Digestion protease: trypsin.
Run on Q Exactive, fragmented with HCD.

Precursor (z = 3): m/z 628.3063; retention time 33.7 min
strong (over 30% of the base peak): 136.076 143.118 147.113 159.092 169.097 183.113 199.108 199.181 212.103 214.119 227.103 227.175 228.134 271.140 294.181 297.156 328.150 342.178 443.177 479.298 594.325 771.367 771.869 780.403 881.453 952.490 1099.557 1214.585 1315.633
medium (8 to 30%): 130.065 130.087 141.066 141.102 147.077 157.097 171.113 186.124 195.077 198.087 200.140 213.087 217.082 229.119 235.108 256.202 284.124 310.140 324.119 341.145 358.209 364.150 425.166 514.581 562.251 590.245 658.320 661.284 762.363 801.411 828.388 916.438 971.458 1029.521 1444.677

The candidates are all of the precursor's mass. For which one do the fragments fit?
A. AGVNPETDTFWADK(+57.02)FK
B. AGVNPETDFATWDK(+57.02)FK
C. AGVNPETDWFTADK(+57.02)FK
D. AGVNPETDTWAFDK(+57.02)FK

Option B: AGVNPETDFATWDK(+57.02)FK. Matches (b and y ions) = 13 for A, 16 for B, 13 for C and 13 for D.

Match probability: 0.90
Ions assigned:
130.087,y1-NH3
147.113,y1
157.097,internal GV
159.092,immonium W
186.124,internal VN-CO
199.108,internal PE-CO
200.140,a3
212.103,internal NP
214.119,internal VN
217.082,internal TD
227.103,internal PE
228.134,b3
271.140,internal GVN
294.181,y2
310.140,internal PET-H2O
328.150,internal PET
341.145,internal NPE
342.178,b4
364.150,internal TDF
443.177,internal PETD
479.298,y3
590.245,internal PETDF
594.325,y4
658.320,y10^2
661.284,internal PETDFA
762.363,y12-H2O^2
771.367,y12^2
771.869,y12^2+i
780.403,y5
828.388,y13^2
881.453,y6
952.490,y7
1099.557,y8
1214.585,y9
1315.633,y10
1444.677,y11